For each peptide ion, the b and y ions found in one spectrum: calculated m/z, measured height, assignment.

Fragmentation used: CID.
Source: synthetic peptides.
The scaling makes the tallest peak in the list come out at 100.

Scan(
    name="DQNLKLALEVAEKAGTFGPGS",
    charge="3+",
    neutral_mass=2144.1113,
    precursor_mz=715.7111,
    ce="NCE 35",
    mz=np.array([244.09,260.12,300.16,317.15,358.14,392.22,448.76,464.21,471.22,513.28,560.79,562.82,565.26,598.34,599.31,622.28,625.31,662.86,681.85,693.32,717.37,726.91,773.91,783.44,790.94,821.42,837.96,841.46,894.50,896.52,914.99,943.50,950.46,951.52,992.03,1015.55,1020.54,1021.49,1025.56,1120.56,1124.63,1195.67,1249.61,1324.71,1452.81,1523.84]),
    intensity=np.array([1,5,1,17,1,1,1,13,2,2,2,10,18,6,8,9,1,13,1,18,1,7,1,2,33,7,1,40,1,4,100,38,8,4,1,1,1,7,7,1,6,3,1,6,1,1]),
    assignment=["b2","y3","b5²⁺","y4","b3","b7²⁺","b8²⁺","y5","b4","b9²⁺","y12²⁺","b10²⁺","y6","b11²⁺","b5","y7","y13²⁺","b12²⁺","y14²⁺","y8","y15²⁺","b13²⁺","y16²⁺","b7","b15²⁺","y9","y17²⁺","b16²⁺","y18²⁺","b8","b17²⁺","b18²⁺","y10","y19²⁺","b19²⁺","y20²⁺","b20²⁺","y11","b9","y12","b10","b11","y13","b12","b13","b14"]
)

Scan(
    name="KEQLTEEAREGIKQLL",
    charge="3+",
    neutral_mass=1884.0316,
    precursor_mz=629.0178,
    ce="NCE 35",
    mz=np.array([193.61,245.19,250.15,251.17,258.14,300.67,336.23,365.19,373.24,386.20,429.71,465.23,499.29,501.34,514.32,543.28,578.84,600.34,614.42,636.31,643.36,671.45,692.86,693.88,729.38,750.43,756.90,800.49,814.45,820.93,858.42,877.48,878.98,929.46,956.59,1027.63,1085.56,1156.67,1214.60,1271.62,1285.71,1384.71,1386.76,1499.84,1512.80]),
    intensity=np.array([1,6,1,1,3,1,1,1,3,1,1,1,5,6,75,11,6,3,11,6,4,3,64,25,5,12,77,2,26,32,19,9,100,1,1,2,1,1,1,1,1,2,1,1,1]),
    assignment=["b3²⁺","y2","b4²⁺","y4²⁺","b2","b5²⁺","y6²⁺","b6²⁺","y3","b3","b7²⁺","b8²⁺","b4","y4","y9²⁺","b9²⁺","y10²⁺","b5","y5","b11²⁺","y11²⁺","y6","b12²⁺","y12²⁺","b6","y13²⁺","b13²⁺","y7","y14²⁺","b14²⁺","b7","b15²⁺","y15²⁺","b8","y8","y9","b9","y10","b10","b11","y11","b12","y12","y13","b13"]
)

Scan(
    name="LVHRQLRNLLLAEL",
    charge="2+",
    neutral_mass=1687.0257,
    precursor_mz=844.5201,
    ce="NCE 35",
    mz=np.array([261.14,332.18,350.22,445.27,452.29,471.29,506.32,509.31,565.85,622.39,634.38,671.43,678.93,714.45,738.44,747.46,778.97,785.48,787.98,903.56,941.58,1017.61,1054.66,1130.69,1182.72,1243.77,1338.82,1356.86,1427.90,1475.88]),
    intensity=np.array([1,1,2,2,2,2,3,5,7,9,1,2,26,16,5,3,60,2,100,3,2,1,3,1,7,1,1,1,1,1]),
    assignment=["y2","y3","b3","y4","b7²⁺","y8²⁺","b4","b8²⁺","b9²⁺","b10²⁺","b5","y6","b11²⁺","b12²⁺","y12²⁺","b6","b13²⁺","y7","y13²⁺","b7","y8","b8","y9","b9","y10","b10","y11","b11","b12","y12"]
)

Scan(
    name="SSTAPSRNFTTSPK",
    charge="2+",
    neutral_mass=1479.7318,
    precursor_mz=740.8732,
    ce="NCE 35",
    mz=np.array([244.17,276.12,331.20,347.16,401.20,432.25,444.21,475.76,519.27,525.25,531.24,533.29,567.80,603.32,619.29,653.84,667.82,680.36,687.34,697.36,794.40,801.38,948.45,950.51,1037.54,1049.50,1134.59,1150.55,1205.63,1237.58,1306.68,1334.63]),
    intensity=np.array([30,2,15,2,1,7,1,1,1,1,1,11,34,20,2,27,1,5,7,6,9,6,13,3,4,22,46,29,5,100,2,3]),
    assignment=["y2","b3","y3","b4","b8²⁺","y4","b5","y8²⁺","y9²⁺","b10²⁺","b6","y5","y10²⁺","y11²⁺","b12²⁺","y12²⁺","b13²⁺","y6","b7","y13²⁺","y7","b8","b9","y8","y9","b10","y10","b11","y11","b12","y12","b13"]
)

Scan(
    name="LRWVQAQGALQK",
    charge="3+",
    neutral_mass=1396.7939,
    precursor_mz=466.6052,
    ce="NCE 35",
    mz=np.array([135.60,138.09,147.11,230.15,270.19,275.17,278.17,322.69,342.20,358.21,377.72,388.26,422.24,441.75,456.27,459.29,470.26,505.78,516.31,555.34,562.32,564.81,626.35,644.37,683.40,715.41,754.44,843.47,882.49,939.52,1010.55]),
    intensity=np.array([1,1,3,1,4,3,4,15,79,26,54,8,15,100,3,8,1,6,99,23,6,4,23,41,25,47,10,2,1,1,1]),
    assignment=["b2²⁺","y2²⁺","y1","y4²⁺","b2","y2","b4²⁺","y6²⁺","b5²⁺","y7²⁺","b6²⁺","y3","y8²⁺","b7²⁺","b3","y4","b8²⁺","b9²⁺","y5","b4","b10²⁺","y10²⁺","b11²⁺","y6","b5","y7","b6","y8","b7","b8","b9"]
)

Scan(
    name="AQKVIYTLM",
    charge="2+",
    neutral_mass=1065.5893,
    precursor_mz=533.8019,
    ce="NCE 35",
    mz=np.array([150.06,200.10,214.14,263.14,328.20,352.21,364.19,402.73,427.27,434.25,459.28,498.28,527.25,540.35,640.34,703.41,739.41,804.46,867.50,917.55,995.56]),
    intensity=np.array([2,15,1,62,13,1,23,8,30,1,100,7,16,80,16,51,14,49,30,79,1]),
    assignment=["y1","b2","b4²⁺","y2","b3","b6²⁺","y3","b7²⁺","b4","y7²⁺","b8²⁺","y8²⁺","y4","b5","y5","b6","y6","b7","y7","b8","y8"]
)

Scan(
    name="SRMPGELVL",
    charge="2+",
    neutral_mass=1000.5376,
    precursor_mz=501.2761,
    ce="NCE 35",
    mz=np.array([231.17,244.14,344.25,375.18,386.19,435.73,473.30,529.26,530.32,627.37,658.30,758.41,771.38,870.45]),
    intensity=np.array([2,1,1,2,8,100,4,1,1,3,2,1,12,7]),
    assignment=["y2","b2","y3","b3","b7²⁺","b8²⁺","y4","b5","y5","y6","b6","y7","b7","b8"]
)